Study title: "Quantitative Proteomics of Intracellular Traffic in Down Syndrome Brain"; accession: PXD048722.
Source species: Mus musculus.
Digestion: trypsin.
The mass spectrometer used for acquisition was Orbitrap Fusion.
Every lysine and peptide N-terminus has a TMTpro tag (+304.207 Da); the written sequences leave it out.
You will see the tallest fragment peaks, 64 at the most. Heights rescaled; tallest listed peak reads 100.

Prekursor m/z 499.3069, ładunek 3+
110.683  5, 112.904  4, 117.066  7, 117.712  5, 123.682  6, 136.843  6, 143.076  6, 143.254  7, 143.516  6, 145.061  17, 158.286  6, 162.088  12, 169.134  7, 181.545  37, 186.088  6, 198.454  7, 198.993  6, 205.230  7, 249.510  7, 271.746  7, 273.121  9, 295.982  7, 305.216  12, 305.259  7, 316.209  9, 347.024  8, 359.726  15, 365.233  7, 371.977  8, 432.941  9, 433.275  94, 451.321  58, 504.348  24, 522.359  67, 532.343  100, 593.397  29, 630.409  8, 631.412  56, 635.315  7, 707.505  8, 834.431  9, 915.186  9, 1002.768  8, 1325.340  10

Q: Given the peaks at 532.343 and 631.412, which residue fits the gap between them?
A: The residue matching the gap of 99.069 is valine (V), residue mass 99.068.

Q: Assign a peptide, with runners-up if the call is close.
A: QVVSGQAAK [almost certain]

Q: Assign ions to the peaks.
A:
y1 +K: 451.321
y2 +A: 522.359
y3 +A: 593.397
b1 +Q: 433.275
b2 +V: 532.343
b3 +V: 631.412
a2: 504.348
internal-SG-28: 117.066
internal-SG: 145.061
internal-GQ: 186.088
internal-SGQ: 273.121
tag ion: 305.216

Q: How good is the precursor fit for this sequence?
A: m/z (calc) = 499.3078; error = -1.8 ppm.

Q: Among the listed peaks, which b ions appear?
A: b1, b2 and b3.

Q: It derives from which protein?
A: Microtubule-associated protein 6 (Map6, Q7TSJ2), residues 530 to 538.

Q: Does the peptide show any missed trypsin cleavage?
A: There are none.